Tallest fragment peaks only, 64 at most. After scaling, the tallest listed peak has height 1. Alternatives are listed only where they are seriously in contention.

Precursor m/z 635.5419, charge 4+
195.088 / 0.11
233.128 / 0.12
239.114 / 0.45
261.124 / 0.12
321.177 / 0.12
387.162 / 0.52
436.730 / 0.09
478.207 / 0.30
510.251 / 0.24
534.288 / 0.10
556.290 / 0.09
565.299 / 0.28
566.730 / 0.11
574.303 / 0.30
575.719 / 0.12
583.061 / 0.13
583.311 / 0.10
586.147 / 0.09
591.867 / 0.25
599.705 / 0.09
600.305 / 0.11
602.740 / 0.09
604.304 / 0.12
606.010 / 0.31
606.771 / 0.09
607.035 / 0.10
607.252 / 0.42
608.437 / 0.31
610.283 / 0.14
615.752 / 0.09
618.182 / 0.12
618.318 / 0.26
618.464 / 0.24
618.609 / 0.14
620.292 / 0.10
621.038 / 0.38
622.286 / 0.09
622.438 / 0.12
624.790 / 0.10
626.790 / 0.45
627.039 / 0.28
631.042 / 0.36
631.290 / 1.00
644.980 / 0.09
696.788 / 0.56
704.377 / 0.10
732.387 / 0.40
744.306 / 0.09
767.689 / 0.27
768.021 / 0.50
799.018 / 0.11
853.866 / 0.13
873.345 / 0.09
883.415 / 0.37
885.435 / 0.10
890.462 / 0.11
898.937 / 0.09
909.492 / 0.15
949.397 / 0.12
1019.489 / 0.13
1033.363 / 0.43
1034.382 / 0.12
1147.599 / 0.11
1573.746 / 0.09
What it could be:
1. THLRSHTGEKPYVC(+57.02)EHEGC(+57.02)NK	90%
PTMs: carbamidomethylation on C14 and carbamidomethylation on C19 | Chemical formula: C105H163N35O35S2 | Calculated mass: 2538.1492 Da | Intensity explained: 51% | Bonds covered: 13 of 20 | Neutral mass: 2538.138 Da | Order taken from the database: L3-H6, P11-Y12, G18-K21
Interpreted peaks: 233.13 int. PY-CO; 239.11 b2; 261.12 int. PY; 436.73 b8-H2O++; 478.21 y4; 510.25 b9++; 565.30 b10-H2O++; 566.73 y9++; 574.30 b10++; 607.25 y5; 610.28 y20++++; 631.04 prec-H2O++++; 631.29 prec-NH3++++; 644.98 b16+++; 696.79 y11++; 732.39 b6; 744.31 y6; 767.69 y19+++; 768.02 y19+++ isotope; 853.87 y14++; 873.35 y7; 890.46 b8; 1019.49 b9; 1033.36 y8; 1147.60 b10

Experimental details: The biological material was derived from Homo sapiens. Recorded for this sample: strain: U2OS; treatment: hydroxyurea; time: 24 h; extract: His10-SUMO-2 conjugate purification (denaturing). Proteins were digested with trypsin. The data were collected using HCD fragmentation.